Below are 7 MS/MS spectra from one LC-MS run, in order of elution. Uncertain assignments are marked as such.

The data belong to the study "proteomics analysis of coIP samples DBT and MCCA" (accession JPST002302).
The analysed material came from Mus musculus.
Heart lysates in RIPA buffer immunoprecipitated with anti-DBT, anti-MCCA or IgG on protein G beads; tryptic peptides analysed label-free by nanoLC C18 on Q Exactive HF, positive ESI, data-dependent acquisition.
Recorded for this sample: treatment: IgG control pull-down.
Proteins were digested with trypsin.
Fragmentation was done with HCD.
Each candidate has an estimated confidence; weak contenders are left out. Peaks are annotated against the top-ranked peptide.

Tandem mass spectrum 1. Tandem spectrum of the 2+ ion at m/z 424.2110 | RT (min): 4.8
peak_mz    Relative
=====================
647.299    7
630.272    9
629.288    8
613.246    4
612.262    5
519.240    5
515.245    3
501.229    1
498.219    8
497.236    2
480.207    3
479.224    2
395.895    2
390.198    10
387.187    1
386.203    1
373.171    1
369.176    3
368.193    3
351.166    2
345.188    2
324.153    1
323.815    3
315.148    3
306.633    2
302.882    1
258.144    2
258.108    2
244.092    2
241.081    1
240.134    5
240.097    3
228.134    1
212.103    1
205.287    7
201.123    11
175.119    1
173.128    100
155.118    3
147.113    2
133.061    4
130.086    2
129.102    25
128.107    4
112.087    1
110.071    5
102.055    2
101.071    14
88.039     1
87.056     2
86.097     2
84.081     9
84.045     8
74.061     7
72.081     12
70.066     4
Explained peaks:
mz,ion
133.061,y1
390.198,y3
519.240,y4
647.299,y5
324.153,y5++
201.123,b2
244.092,y2-H2O
373.171,y3-NH3
501.229,y4-H2O
629.288,y5-H2O
630.272,y5-NH3
315.148,y5-H2O++
74.061,a1
173.128,a2
228.134,int VQ
240.097,int QE-H2O
240.134,int EK-H2O
258.108,int QE
258.144,int EK
368.193,int QEK-H2O
369.176,int EKE-H2O
386.203,int QEK
387.187,int EKE
515.245,int QEKE
72.081,imm V
84.045,imm E-H2O
84.081,imm K-NH3
87.056,imm N
101.071,imm Q
102.055,imm E
Candidate peptides:
  TVQEKEN (confidence 0.95)
Monoisotopic mass: 846.4083 Da
Error: -1.0 ppm
Bond coverage: 4 of 6
Measured neutral mass: 846.407 Da

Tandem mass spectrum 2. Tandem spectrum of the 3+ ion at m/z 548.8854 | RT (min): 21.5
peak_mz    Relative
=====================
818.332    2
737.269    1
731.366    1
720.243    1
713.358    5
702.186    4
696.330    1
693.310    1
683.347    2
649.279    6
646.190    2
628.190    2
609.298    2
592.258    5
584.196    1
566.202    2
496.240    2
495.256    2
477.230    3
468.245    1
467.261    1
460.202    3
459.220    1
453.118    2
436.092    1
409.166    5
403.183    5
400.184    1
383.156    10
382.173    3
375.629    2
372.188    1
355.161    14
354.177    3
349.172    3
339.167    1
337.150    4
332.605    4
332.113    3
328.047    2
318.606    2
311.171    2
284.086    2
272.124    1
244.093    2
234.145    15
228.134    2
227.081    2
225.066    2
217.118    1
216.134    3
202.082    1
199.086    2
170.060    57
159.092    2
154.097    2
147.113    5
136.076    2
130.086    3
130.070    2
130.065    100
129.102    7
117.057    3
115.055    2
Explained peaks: none
Candidate peptides: unassigned
Measured neutral mass: 1643.634 Da

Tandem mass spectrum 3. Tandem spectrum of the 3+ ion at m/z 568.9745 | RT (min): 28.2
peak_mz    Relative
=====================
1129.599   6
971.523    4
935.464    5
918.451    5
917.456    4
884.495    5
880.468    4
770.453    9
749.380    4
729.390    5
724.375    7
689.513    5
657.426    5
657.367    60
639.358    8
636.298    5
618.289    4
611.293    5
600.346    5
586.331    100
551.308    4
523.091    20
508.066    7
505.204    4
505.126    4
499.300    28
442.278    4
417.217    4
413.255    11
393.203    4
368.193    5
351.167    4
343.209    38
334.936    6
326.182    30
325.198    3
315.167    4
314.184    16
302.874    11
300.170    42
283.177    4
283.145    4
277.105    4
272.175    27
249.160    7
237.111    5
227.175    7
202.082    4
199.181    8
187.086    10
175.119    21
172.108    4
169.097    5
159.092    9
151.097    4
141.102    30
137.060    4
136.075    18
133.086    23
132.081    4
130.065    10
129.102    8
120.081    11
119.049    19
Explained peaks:
mz,ion
175.119,y1
343.209,y3
172.108,y3++
442.278,y4
499.300,y5
586.331,y6
657.367,y7
770.453,y8
884.495,y9
971.523,y10
1129.599,y12
300.170,b2
413.255,b3
935.464,b8
325.198,y3-H2O
326.182,y3-NH3
639.358,y7-H2O
917.456,b8-H2O
272.175,a2
141.102,int PA-CO
169.097,int PA
202.082,int SN
315.167,int SNL
136.075,imm Y
159.092,imm W
Candidate peptides:
  LWIYGTSNLASGVPAR (confidence 0.99)
Monoisotopic mass: 1703.8995 Da
Error: +1.3 ppm
Bond coverage: 12 of 15
Measured neutral mass: 1703.902 Da

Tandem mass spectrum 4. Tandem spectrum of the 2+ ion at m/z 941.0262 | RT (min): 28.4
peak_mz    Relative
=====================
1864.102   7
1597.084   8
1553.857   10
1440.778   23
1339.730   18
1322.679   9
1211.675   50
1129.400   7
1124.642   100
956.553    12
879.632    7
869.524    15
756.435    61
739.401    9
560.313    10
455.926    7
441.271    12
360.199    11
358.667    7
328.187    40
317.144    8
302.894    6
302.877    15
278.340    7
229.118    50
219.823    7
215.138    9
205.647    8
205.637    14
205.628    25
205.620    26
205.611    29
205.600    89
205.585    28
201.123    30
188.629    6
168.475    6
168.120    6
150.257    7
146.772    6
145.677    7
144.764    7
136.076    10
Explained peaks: none
Candidate peptides: no peptide assigned
Measured neutral mass: 1880.038 Da

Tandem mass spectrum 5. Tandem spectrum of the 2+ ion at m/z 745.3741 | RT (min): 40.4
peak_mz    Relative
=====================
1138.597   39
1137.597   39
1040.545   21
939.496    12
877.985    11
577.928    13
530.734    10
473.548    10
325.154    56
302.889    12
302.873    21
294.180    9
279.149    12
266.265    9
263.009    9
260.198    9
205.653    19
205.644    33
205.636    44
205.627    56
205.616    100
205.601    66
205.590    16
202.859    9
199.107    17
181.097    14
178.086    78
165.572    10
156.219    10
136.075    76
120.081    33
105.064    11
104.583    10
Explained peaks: none
Candidate peptides: unknown
Measured neutral mass: 1488.734 Da

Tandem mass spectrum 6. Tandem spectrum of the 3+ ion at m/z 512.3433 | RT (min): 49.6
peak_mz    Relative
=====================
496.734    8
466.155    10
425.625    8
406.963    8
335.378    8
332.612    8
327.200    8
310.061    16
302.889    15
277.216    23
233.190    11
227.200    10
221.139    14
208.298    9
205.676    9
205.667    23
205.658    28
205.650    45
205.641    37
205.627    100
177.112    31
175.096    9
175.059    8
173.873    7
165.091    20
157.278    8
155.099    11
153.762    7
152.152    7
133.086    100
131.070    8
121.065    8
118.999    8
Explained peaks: none
Candidate peptides: no confident match
Measured neutral mass: 1534.008 Da

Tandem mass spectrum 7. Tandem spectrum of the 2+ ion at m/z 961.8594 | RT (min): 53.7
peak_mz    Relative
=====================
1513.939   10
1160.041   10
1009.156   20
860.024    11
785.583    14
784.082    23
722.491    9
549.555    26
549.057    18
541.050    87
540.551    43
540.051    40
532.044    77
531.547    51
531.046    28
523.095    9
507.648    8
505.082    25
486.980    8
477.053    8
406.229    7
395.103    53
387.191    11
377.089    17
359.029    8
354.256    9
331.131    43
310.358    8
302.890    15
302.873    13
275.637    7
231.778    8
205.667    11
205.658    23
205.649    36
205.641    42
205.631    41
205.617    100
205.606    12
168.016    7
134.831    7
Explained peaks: none
Candidate peptides: no confident match
Measured neutral mass: 1921.704 Da